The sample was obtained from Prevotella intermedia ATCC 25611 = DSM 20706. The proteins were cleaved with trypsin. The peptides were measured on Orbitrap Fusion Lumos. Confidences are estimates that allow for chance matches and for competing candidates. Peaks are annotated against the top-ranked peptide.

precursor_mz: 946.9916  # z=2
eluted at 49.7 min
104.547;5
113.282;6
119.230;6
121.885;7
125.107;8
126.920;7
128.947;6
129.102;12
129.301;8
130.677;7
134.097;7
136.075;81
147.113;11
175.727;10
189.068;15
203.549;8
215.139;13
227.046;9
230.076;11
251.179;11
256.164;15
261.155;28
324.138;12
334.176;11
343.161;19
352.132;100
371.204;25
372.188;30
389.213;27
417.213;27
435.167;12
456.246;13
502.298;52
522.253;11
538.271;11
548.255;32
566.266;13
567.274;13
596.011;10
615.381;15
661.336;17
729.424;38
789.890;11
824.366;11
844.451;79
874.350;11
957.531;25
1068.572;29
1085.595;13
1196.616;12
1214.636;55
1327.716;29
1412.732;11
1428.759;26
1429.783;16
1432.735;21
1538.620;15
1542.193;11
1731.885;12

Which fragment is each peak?
y1: 147.11
y2: 261.16
y3: 389.21
y4: 502.30
y5: 615.38
y6: 729.42
y7: 844.45
y8: 957.53
y9: 1085.60
y10: 1214.64
y11: 1327.72
y12: 1428.76
b2: 189.07
b3: 352.13
b5: 566.27
y1-H2O: 129.10
y3-H2O: 371.20
y3-NH3: 372.19
y9-NH3: 1068.57
y10-H2O: 1196.62
b5-H2O: 548.26
b6-H2O: 661.34
a3: 324.14
a5: 538.27
LT internal: 215.14
N[+0.9840]N internal: 230.08
GYL internal: 334.18
IN[+0.9840]N internal: 343.16
IN[+0.9840]NI internal: 456.25
immonium Y: 136.08

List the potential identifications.
1) MGYLTIEQIN[+0.9840]NILQNK | probable
2) MGYLTIEQINN[+0.9840]ILQNK | unlikely
These differ only in where the modification sits.

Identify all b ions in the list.
b2, b3 and b5.

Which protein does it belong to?
Uncharacterized protein (CUB97_05670, A0A2M8M971), residues 795 to 810; the same sequence is also encoded elsewhere (other genes: 1).